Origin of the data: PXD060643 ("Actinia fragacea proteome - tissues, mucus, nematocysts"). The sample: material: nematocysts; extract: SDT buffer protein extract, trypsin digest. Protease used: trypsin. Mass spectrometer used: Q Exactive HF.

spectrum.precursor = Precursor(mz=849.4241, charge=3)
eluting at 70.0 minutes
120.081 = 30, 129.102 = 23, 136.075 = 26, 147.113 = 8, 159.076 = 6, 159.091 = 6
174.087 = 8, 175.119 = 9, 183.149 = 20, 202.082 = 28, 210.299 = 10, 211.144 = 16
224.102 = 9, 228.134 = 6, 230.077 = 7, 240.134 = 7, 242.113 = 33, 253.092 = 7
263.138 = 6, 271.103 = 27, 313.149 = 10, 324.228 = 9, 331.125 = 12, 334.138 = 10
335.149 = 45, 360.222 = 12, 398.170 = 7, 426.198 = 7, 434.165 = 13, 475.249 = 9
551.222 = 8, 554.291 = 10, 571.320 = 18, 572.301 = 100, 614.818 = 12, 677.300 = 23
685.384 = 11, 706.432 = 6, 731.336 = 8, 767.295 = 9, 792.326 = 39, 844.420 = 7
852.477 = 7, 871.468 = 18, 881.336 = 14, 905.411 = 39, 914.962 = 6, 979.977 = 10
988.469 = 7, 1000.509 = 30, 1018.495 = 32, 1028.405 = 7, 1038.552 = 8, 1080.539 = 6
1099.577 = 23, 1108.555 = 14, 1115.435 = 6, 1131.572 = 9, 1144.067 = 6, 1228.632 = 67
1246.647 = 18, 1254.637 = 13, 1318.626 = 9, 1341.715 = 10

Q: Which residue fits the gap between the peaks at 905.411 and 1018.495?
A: The spacing comes out at 113.084. That corresponds to leucine or isoleucine (L/I), residue mass 113.084.

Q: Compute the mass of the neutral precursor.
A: 2545.250 Da, which is the difference m/z − 1.00728 multiplied by 3.

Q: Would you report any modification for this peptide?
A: Yes, this peptide has carbamidomethylation on C22.

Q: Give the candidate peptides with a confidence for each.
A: ASTAGSLMNDEKLPILIDNLDC(+57.02)R - 0.99

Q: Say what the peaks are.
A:
y1	175.119
y2	335.149
y5	677.300
y6	792.326
y7	905.411
y8	1018.495
y9	1131.572
y10	1228.632
y10++	614.818
y11	1341.715
y16++	979.977
y19++	1108.555
y20++	1144.067
b2	159.076
b13	1318.626
b3-H2O	242.113
b4-H2O	313.149
int LPI	324.228